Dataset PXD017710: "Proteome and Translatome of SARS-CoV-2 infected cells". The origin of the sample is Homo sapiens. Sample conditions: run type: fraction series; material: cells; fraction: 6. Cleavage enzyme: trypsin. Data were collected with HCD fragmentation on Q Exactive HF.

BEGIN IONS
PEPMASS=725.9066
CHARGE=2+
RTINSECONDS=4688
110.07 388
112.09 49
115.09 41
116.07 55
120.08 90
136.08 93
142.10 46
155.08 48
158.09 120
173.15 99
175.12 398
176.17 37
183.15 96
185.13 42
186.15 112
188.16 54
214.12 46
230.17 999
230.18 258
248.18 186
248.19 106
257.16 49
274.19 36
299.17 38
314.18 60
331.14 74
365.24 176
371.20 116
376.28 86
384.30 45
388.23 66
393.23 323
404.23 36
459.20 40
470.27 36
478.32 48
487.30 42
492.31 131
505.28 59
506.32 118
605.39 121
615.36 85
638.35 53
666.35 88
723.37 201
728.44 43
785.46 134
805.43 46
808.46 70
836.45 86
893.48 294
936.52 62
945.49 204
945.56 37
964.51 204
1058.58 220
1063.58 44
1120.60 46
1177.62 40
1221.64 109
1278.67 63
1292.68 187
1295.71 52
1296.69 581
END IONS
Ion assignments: 175.12 [y1] | 274.19 [y2] | 388.23 [y4] | 487.30 [y5] | 615.36 [y7] | 728.44 [y8] | 785.46 [y9] | 945.49 [y10] | 1058.58 [y11] | 393.23 [b1] | 506.32 [b2] | 666.35 [b3] | 723.37 [b4] | 836.45 [b5] | 893.48 [b6] | 964.51 [b7] | 1063.58 [b8] | 1120.60 [b9] | 1177.62 [b10] | 158.09 [y1-17] | 257.16 [y2-17] | 314.18 [y3-17] | 371.20 [y4-17] | 470.27 [y5-17] | 365.24 [a1] | 478.32 [a2] | 638.35 [a3] | 808.46 [a5] | 936.52 [a7] | 214.12 [internal VGG] | 299.17 [internal GLGA] | 331.14 [internal LC(cam)G] | 112.09 [R-17 immonium] | 136.08 [Y immonium] | 230.17 [cleaved tag]
Proposed sequence: (tmt)-YLC(cam)GLGAVGGVR
Match confidence: 0.99
Backbone bonds with an ion: 11 of 11
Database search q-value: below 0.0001
Taxon: Homo sapiens
Stretches of unproven order: none